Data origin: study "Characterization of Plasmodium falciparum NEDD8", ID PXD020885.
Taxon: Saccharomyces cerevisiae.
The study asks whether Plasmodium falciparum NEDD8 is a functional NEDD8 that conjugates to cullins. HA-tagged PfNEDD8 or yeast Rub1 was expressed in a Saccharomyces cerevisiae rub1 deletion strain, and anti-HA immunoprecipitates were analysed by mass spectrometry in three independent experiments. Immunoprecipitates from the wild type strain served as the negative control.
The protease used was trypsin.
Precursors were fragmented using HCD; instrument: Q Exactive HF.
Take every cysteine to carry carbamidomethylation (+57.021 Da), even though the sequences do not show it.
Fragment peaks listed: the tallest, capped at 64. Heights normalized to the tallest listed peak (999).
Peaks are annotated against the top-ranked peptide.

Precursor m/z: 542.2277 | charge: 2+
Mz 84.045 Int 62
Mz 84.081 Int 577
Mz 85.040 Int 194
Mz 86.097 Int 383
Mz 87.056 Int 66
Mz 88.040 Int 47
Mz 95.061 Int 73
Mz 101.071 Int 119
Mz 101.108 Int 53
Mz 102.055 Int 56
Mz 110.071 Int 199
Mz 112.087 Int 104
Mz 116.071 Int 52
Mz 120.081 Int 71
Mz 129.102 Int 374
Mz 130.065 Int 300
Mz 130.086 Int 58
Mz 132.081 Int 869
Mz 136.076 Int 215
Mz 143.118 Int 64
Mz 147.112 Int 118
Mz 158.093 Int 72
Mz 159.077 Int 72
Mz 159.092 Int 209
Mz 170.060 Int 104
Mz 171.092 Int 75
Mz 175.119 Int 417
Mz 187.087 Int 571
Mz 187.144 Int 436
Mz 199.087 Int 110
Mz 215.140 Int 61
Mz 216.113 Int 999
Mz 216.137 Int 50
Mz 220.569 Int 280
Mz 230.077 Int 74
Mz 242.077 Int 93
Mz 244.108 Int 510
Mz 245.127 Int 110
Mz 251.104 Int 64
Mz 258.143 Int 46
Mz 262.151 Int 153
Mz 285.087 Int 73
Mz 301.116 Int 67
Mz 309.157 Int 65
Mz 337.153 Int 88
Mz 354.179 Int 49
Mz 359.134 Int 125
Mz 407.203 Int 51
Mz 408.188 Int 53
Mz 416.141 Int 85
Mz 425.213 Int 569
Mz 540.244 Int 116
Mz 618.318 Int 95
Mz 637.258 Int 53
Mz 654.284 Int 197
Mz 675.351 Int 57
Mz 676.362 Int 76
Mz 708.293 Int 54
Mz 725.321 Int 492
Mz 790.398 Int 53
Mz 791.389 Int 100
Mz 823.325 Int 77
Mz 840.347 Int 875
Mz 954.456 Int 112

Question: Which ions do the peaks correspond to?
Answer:
* 175.12 = y_1
* 262.15 = y_2
* 425.21 = y_3
* 540.24 = y_4
* 654.28 = y_5
* 725.32 = y_6
* 840.35 = y_7
* 244.11 = b_2
* 359.13 = b_3
* 158.09 = y_1-NH3
* 245.13 = y_2-NH3
* 407.20 = y_3-H2O
* 408.19 = y_3-NH3
* 637.26 = y_5-NH3
* 708.29 = y_6-NH3
* 823.33 = y_7-NH3
* 216.11 = a_2
* 230.08 = int. ND
* 251.10 = int. YS
* 301.12 = int. DAN
* 416.14 = int. DAND
* 87.06 = imm N
* 88.04 = imm D
* 112.09 = imm R-NH3
* 136.08 = imm Y
* 159.09 = imm W

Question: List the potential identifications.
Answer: GWDANDYSR
Confidence: near certain

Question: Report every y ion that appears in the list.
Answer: y1, y2, y3, y4, y5, y6 and y7.

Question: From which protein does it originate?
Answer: Cell division control protein 4 (CDC4, P07834), residues 656 to 664.

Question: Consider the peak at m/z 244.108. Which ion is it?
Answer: Ion b_2 is the peak at m/z 244.108: the first 2 residues (GW), charge 1+.